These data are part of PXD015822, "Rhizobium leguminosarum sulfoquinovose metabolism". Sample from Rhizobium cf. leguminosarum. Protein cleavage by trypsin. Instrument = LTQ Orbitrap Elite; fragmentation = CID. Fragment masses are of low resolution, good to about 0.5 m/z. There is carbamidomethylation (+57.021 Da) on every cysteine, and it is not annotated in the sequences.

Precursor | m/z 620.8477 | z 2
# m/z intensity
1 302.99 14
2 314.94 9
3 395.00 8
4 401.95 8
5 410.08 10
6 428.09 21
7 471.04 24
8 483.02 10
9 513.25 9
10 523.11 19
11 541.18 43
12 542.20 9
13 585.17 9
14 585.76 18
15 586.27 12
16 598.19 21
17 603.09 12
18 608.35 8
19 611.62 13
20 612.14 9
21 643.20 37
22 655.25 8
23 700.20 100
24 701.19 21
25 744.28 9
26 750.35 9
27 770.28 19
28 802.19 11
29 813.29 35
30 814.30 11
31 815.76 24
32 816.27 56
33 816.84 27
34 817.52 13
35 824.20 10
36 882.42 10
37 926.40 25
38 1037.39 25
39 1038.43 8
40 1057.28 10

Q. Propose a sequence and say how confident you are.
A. GSAVLIGGDPGIGK
Reliability: 0.99

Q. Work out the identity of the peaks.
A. b4 at 314.94; b5-H2O at 410.08; b5 at 428.09; y5 at 471.04; y11++ or a6 at 513.25; b6-H2O at 523.11; b6 at 541.18; b6 M+1 at 542.20; y6 at 586.27; b7 at 598.19; p-H2O++ at 611.62; y7 at 643.20; b8 at 655.25; y8 at 700.20; y8 M+1 at 701.19; b9 at 770.28; y9 at 813.29; y9 M+1 at 814.30; y10 at 926.40; b12 at 1037.39; b12 M+1 at 1038.43

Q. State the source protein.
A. DNA repair protein RadA (radA, A0A4Q1UDE7, Rhizobium leguminosarum), residues 89 to 102; the same sequence is also encoded elsewhere (other genes: 1).

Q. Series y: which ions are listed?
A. y5, y6, y7, y8, y9 and y10.

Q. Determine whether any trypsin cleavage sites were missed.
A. Count: 0.